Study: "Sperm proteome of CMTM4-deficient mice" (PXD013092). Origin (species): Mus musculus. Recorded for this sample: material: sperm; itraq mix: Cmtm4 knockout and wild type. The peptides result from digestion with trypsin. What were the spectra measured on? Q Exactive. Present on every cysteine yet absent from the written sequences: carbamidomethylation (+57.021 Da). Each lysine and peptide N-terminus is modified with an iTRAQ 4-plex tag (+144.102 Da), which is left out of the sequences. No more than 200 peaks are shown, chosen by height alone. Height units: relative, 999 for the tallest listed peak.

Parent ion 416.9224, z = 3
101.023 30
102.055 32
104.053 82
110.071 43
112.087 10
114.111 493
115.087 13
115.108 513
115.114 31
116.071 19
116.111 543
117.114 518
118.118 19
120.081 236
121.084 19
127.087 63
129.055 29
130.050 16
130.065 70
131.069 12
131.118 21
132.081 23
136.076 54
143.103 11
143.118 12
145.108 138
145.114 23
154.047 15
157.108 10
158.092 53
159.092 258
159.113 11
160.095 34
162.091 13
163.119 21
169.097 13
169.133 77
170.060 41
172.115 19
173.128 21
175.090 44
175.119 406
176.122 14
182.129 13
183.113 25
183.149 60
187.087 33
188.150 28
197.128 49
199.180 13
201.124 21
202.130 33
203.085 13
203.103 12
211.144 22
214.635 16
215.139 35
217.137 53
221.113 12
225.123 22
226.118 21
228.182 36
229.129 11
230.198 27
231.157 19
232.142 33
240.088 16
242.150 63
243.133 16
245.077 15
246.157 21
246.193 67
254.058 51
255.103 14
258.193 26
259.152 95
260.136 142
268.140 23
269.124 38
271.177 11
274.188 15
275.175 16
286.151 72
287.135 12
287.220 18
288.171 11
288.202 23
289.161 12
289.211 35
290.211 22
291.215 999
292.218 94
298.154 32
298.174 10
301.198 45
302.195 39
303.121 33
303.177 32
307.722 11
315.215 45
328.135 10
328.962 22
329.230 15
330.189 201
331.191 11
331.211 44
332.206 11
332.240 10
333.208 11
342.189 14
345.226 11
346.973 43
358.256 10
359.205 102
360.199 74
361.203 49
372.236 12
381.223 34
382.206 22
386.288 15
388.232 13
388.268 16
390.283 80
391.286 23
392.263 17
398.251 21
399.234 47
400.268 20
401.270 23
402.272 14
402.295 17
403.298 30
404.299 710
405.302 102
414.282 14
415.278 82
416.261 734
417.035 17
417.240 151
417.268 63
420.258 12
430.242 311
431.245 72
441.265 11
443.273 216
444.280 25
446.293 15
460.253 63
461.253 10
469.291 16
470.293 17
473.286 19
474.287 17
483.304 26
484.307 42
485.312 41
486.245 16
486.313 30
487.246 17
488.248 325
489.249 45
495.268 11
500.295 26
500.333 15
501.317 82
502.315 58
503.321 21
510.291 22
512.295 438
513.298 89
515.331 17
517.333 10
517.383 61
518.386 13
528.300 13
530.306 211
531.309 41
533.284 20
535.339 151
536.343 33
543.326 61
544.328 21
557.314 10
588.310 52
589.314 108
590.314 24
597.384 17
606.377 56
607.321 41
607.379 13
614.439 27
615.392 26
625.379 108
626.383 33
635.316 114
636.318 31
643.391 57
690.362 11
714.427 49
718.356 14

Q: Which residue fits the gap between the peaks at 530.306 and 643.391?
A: The gap is 113.085, which matches leucine or isoleucine (L/I), residue mass 113.084.

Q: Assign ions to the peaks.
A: 291.22 y1, 404.30 y2, 116.11 tag reporter, 117.11 tag reporter, 115.11 tag reporter, 114.11 tag reporter, 512.30 b4-H2O, 443.27 b3, 530.31 b4, 330.19 b2, 535.34 y3, 145.11 cleaved tag, 625.38 b5-H2O, 405.30 y2 M+1, 259.15 b1, 292.22 y1 M+1, 513.30 b4-H2O M+1, 415.28 a3, 104.05 imm. M, 643.39 b5, 606.38 y4, 714.43 b6, 175.09 int(AM-CO), 531.31 b4 M+1, 302.20 a2, 536.34 y3 M+1, 626.38 b5-H2O M+1, 115.11 tag reporter, 615.39 a5, 444.28 b3 M+1, 183.11 int(LS-H2O), 201.12 int(LS), 173.13 int(LS-CO), 231.16 a1, 118.12 tag reporter M+1, 274.19 y1-NH3, 386.29 y2-H2O, 203.09 int(AM), 607.38 y4 M+1, 331.19 b2 M+1, 517.33 y3-H2O

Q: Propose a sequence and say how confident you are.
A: NALSLAMLK
Conf.: almost certain, 99%

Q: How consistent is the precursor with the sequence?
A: The deviation from the calculated m/z of 416.9244 is -4.9 ppm.

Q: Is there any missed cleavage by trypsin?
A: No.

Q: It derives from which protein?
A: Enoyl-CoA hydratase domain-containing protein 3, mitochondrial (Echdc3, Q9D7J9), residues 68 to 76.